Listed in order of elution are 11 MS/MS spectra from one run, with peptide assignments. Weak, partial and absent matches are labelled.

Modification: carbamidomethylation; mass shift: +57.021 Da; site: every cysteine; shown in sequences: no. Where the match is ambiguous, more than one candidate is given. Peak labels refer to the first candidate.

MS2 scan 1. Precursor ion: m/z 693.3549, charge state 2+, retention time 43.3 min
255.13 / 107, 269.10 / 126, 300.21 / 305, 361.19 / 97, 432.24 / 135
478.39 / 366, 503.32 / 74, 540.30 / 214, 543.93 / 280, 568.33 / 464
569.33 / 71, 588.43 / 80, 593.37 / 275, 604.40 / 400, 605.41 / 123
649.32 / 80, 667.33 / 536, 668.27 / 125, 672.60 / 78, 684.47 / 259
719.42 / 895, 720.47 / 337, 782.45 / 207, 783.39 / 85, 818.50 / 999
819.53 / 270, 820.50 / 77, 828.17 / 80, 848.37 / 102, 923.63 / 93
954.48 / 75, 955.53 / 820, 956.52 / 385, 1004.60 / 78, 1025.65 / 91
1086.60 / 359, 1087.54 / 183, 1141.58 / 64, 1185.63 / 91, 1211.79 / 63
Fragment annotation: 361.19 y2+ +WR | 432.24 y3+ +A | 503.32 y4+ +A | 604.40 y5+ +T | 719.42 y6+ +D | 818.50 y7+ +V | 955.53 y8+ +H | 478.39 y8++ | 1086.60 y9+ +M | 543.93 y9++ | 1185.63 y10+ +V | 593.37 y10++ | 300.21 b3+ +SLV | 568.33 b5+ +MH | 667.33 b6+ +V | 782.45 b7+ +D | 954.48 b9+ +TA | 1025.65 b10+ +A | 1211.79 b11+ +W | 649.32 b6-H2O+ | 540.30 a5+ | 684.47 p-H2O++ | 569.33 b5+ M+1 | 605.41 y5+ M+1 | 668.27 b6+ M+1 | 720.47 y6+ M+1 | 783.39 b7+ M+1 | 819.53 y7+ M+1 | 956.52 y8+ M+1 | 1087.54 y9+ M+1
Plausible peptides:
* SLVMHVDTAAWR [very high]
Molecular formula: C61H96N18O17S
Mass error: +2.2 ppm
Matched intensity: 91%
Backbone bonds with an ion: 10 of 11
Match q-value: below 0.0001

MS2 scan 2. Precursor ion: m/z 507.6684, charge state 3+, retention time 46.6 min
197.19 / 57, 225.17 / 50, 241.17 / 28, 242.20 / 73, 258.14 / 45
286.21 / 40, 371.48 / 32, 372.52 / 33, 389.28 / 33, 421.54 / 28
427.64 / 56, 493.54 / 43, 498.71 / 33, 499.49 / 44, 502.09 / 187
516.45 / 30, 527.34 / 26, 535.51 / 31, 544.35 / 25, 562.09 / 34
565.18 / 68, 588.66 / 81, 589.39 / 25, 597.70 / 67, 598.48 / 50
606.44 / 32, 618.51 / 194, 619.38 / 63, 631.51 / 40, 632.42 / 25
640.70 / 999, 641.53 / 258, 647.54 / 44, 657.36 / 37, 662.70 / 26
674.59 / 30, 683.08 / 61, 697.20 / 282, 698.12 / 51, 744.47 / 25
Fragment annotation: 744.47 y6+ | 535.51 y9++ +ILV | 640.70 y11++ +PL | 697.20 y12++ +L | 242.20 b2+ +KL | 502.09 p-H2O+++
Plausible peptides:
* KLPLILVINKVDR [very high]
Molecular formula: C71H129N19O17
Mass error: +1.3 ppm
Matched intensity: 47%
Backbone bonds with an ion: 4 of 12
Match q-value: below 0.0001

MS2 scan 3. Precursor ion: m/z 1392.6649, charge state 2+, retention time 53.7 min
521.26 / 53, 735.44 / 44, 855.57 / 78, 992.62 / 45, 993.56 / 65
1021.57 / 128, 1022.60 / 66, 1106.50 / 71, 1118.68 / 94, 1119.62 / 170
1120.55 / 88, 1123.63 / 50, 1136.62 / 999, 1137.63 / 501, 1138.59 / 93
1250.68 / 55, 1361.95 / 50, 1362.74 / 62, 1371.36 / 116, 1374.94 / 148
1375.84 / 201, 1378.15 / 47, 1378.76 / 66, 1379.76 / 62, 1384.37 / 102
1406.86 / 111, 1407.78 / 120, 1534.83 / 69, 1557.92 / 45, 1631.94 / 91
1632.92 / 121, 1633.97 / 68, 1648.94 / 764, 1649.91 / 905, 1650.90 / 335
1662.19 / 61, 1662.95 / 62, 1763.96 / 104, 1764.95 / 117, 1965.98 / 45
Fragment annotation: 992.62 y8+ | 1123.63 y9+ +M | 1406.86 y12+ +PSV | 1648.94 y14+ +NQ | 1763.96 y15+ +D | 1021.57 b9+ | 1136.62 b10+ +D | 1250.68 b11+ +N | 1378.76 b12+ +Q | 1106.50 y9-NH3+ | 1631.94 y14-NH3+ | 1118.68 b10-H2O+ | 1119.62 b10-NH3+ | 993.56 a9+ | 1022.60 b9+ M+1 | 1120.55 b10-NH3+ M+1 | 1137.63 b10+ M+1 | 1379.76 b12+ M+1 | 1407.78 y12+ M+1 | 1649.91 y14+ M+1 | 1764.95 y15+ M+1
Plausible peptides:
* RSEVFTTAEDNQPSVMIQVYQGER [high]
Molecular formula: C118H186N34O42S
Mass error: -1.2 ppm
Matched intensity: 72%
Backbone bonds with an ion: 6 of 23
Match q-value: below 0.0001

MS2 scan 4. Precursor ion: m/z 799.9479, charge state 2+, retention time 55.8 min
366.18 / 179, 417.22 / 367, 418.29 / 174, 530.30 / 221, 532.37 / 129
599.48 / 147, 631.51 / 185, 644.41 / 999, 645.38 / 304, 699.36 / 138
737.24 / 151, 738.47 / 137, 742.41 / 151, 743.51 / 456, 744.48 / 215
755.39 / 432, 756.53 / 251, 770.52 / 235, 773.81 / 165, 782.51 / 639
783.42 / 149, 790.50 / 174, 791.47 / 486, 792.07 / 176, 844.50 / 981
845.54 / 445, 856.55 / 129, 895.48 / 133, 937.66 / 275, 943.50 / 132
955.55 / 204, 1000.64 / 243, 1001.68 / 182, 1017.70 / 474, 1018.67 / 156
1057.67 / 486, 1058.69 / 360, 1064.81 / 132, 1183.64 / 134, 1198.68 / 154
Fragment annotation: 417.22 y3+ +NQR | 530.30 y4+ +I | 644.41 y5+ +N | 743.51 y6+ +V | 844.50 y7+ +T | 943.50 y8+ +V | 1000.64 y9+ +G | 1057.67 y10+ +G | 599.48 b6+ | 755.39 b8+ +GV | 856.55 b9+ +T | 955.55 b10+ +V | 937.66 b10-H2O+ | 645.38 y5+ M+1 | 744.48 y6+ M+1 | 756.53 b8+ M+1 | 845.54 y7+ M+1 | 1001.68 y9+ M+1 | 1058.69 y10+ M+1
Plausible peptides:
* LIDSLGGVTVNINQR [very high]
Molecular formula: C68H119N21O23
Mass error: +1.5 ppm
Matched intensity: 61%
Backbone bonds with an ion: 8 of 14
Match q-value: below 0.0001

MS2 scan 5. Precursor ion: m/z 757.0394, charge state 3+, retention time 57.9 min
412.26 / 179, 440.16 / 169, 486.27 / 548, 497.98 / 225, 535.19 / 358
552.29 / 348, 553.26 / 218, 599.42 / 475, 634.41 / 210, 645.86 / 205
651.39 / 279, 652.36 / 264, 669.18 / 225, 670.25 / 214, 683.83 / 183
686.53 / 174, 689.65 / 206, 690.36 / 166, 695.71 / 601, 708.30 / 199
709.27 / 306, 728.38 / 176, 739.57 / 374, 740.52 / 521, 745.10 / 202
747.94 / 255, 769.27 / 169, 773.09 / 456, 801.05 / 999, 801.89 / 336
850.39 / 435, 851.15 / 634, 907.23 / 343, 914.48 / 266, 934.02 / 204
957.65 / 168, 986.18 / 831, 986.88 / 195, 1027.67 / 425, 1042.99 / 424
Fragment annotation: 769.27 y6+ | 599.42 y10++ | 801.05 y13++ +GWC | 850.39 y14++ +V | 907.23 y15++ +I | 957.65 y16++ +T | 986.18 y17++ +G | 1042.99 y18++ +L | 695.71 y18+++ | 440.16 b5-NH3+ | 552.29 b6-H2O+ | 651.39 b7-H2O+
Plausible peptides:
* ANLGTIVGWCADELPEDRPR [high]
Molecular formula: C97H153N29O32S
Mass error: +0.3 ppm
Matched intensity: 40%
Backbone bonds with an ion: 8 of 19
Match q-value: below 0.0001

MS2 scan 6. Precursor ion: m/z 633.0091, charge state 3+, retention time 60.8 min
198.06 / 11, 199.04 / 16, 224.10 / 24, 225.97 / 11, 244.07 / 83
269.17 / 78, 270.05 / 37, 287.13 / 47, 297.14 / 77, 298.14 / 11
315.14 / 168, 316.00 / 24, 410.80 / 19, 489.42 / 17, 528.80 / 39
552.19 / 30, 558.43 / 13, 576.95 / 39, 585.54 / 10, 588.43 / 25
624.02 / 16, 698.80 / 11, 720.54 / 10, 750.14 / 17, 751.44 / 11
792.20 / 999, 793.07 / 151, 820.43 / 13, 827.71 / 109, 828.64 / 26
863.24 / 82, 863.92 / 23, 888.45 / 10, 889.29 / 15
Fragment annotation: 792.20 y15++ | 827.71 y16++ +A | 552.19 y16+++ | 863.24 y17++ +A | 244.07 b3+ +GDA | 297.14 b4-H2O+ | 287.13 a4+
Plausible peptides:
* GDAAPMAVIELVTDKPAAK [low]

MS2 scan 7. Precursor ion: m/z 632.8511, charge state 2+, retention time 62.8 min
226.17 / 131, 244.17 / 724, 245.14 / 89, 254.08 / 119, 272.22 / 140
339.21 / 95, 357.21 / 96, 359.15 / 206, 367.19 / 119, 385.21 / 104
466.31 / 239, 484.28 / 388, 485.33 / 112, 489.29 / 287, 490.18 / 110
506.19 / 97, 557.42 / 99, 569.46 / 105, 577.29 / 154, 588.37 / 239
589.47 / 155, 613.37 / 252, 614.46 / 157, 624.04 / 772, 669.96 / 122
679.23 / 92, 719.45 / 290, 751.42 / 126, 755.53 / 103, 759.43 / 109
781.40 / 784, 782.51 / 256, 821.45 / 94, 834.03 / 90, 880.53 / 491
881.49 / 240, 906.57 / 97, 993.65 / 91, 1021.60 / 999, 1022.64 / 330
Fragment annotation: 359.15 y3+ +DPK | 506.19 y4+ +F | 577.29 y5+ +A | 781.40 y7+ +FG | 880.53 y8+ +V | 993.65 y9+ +L | 272.22 b3+ +IGT | 385.21 b4+ +L | 484.28 b5+ +V | 759.43 b8+ +FGA | 906.57 b9+ +F | 1021.60 b10+ +D | 226.17 y2-H2O+ | 489.29 y4-NH3+ | 254.08 b3-H2O+ | 367.19 b4-H2O+ | 466.31 b5-H2O+ | 613.37 b6-H2O+ | 357.21 a4+ | 244.17 y2+ or a3+ | 624.04 p-H2O++ | 485.33 b5+ M+1 | 490.18 y4-NH3+ M+1 | 782.51 y7+ M+1 | 881.49 y8+ M+1 | 1022.64 b10+ M+1
Plausible peptides:
* IGTLVFGAFDPK [very high]
Molecular formula: C61H93N13O16
Mass error: +1.0 ppm
Matched intensity: 80%
Backbone bonds with an ion: 7 of 11
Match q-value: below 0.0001

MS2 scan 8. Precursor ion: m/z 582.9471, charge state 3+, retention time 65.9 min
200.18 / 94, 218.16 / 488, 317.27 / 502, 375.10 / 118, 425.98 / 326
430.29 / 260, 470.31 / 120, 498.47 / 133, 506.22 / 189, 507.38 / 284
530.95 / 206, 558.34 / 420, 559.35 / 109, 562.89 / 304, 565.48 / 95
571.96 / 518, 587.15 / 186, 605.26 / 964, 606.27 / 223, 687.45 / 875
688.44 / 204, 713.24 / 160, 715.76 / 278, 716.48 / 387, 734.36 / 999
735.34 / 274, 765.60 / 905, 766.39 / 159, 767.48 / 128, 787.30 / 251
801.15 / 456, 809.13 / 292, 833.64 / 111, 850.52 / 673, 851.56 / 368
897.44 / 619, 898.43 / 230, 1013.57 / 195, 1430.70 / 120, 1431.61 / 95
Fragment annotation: 218.16 y2+ +AK | 317.27 y3+ +V | 430.29 y4+ +L | 558.34 y5+ +Q | 687.45 y6+ +E | 850.52 y7+ +Y | 425.98 y7++ | 1013.57 y8+ +Y | 507.38 y8++ | 571.96 y9++ +E | 787.30 y13++ | 375.10 b4+ | 506.22 b5+ +M | 605.26 b6+ +V | 734.36 b7+ +E | 897.44 b8+ +Y | 530.95 b9++ +Y | 1430.70 b12+ +EQL | 715.76 b12++ | 765.60 b13++ +V | 801.15 b14++ +A | 200.18 y2-H2O+ | 498.47 y8-H2O++ | 562.89 y9-H2O++ | 559.35 y5+ M+1 | 606.27 b6+ M+1 | 688.44 y6+ M+1 | 735.34 b7+ M+1 | 851.56 y7+ M+1 | 898.43 b8+ M+1 | 1431.61 b12+ M+1
Plausible peptides:
* SSAEMVEYYEQLVAK [very high]
Molecular formula: C77H119N17O27S
Mass error: +0.7 ppm
Matched intensity: 88%
Backbone bonds with an ion: 12 of 14
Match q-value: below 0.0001

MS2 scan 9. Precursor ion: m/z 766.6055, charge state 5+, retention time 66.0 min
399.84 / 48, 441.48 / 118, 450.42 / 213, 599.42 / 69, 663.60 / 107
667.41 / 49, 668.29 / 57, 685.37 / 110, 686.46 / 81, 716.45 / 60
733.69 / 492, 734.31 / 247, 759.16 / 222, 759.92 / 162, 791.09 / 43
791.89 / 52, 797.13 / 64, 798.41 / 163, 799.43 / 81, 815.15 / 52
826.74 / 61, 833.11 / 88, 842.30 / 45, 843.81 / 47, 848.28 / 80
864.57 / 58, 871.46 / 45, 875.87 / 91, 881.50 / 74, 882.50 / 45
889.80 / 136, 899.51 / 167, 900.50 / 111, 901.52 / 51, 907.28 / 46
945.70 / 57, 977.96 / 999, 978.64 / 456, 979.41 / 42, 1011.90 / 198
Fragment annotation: 889.80 y16++ | 685.37 b7+ | 798.41 b8+ +L | 899.51 b9+ +T | 450.42 b9++ | 667.41 b7-H2O+ | 668.29 b7-NH3+ | 881.50 b9-H2O+ | 978.64 b10-H2O+ | 799.43 b8+ M+1 | 900.50 b9+ M+1
Plausible peptides:
* QAIEDAGLTPDQIDTVIIASVSHHRPSPSLATYVAR [low]

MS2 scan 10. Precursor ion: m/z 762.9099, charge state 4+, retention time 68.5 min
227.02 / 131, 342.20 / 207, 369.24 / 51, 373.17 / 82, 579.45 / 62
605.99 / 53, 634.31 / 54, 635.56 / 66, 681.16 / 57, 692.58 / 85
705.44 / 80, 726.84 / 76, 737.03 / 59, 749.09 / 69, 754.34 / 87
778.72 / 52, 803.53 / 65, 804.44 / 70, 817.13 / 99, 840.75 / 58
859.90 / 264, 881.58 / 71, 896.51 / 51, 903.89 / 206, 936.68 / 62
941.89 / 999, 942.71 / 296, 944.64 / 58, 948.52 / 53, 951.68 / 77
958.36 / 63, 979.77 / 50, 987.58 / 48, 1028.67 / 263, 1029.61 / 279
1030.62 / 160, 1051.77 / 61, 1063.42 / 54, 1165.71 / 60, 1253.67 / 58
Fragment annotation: 373.17 y3+ +IIK | 1028.67 y9+ | 958.36 y17++ | 778.72 y21+++ | 817.13 y22+++ +D | 840.75 y23+++ +A | 859.90 y24+++ +G | 941.89 y26+++ +DM | 227.02 b2+ +LI | 342.20 b3+ +D | 987.58 b10+ | 881.58 b17-H2O++
Plausible peptides:
* LIDMGADSIAFKDM(+15.99)AALLKPQPAFDIIK [high]
* LIDM(+15.99)GADSIAFKDMAALLKPQPAFDIIK [very low]
The site of the modification is ambiguous.
Molecular formula: C139H226N32O40S2
Mass error: +1.0 ppm
Matched intensity: 49%
Backbone bonds with an ion: 10 of 27
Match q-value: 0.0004

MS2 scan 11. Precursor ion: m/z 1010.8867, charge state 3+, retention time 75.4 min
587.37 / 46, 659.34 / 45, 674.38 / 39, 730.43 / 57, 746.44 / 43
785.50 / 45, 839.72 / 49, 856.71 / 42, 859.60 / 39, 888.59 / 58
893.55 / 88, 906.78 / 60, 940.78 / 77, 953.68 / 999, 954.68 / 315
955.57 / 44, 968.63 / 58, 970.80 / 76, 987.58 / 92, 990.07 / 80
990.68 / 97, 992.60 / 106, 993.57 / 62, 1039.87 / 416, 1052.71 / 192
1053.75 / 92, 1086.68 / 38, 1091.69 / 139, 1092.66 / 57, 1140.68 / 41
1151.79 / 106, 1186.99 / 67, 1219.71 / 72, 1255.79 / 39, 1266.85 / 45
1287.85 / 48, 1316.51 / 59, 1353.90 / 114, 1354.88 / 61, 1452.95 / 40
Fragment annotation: 785.50 y7+ | 856.71 y8+ +A | 953.68 y9+ +P | 1052.71 y10+ +V | 1151.79 y11+ +V | 1266.85 y12+ +D | 1353.90 y13+ +S | 1452.95 y14+ +V | 906.78 y17++ +PFD | 970.80 y18++ +K | 1186.99 y22++ | 1287.85 y24++ +AM | 1316.51 y25++ +G | 987.58 y28+++ +KEA | 659.34 b7+ | 730.43 b8+ +A | 893.55 b9+ +Y | 992.60 b10+ +V | 1091.69 b11+ +V | 1219.71 b12+ +K | 940.78 b18++ | 990.07 b19++ +V | 1039.87 b20++ +V | 954.68 y9+ M+1 | 993.57 b10+ M+1 | 1053.75 y10+ M+1 | 1092.66 b11+ M+1 | 1354.88 y13+ M+1
Plausible peptides:
* AKEAGAMAYVVKPFDVSDVVPAIEIALAR [very high]
Molecular formula: C138H224N34O40S
Mass error: +4.1 ppm
Matched intensity: 86%
Backbone bonds with an ion: 17 of 28
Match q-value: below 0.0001

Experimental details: Organism(s): Cutibacterium granulosum DSM 20700. Digested with trypsin. Setup: Orbitrap Fusion Lumos, CID. MS2 resolution: low (0.5 m/z tolerance).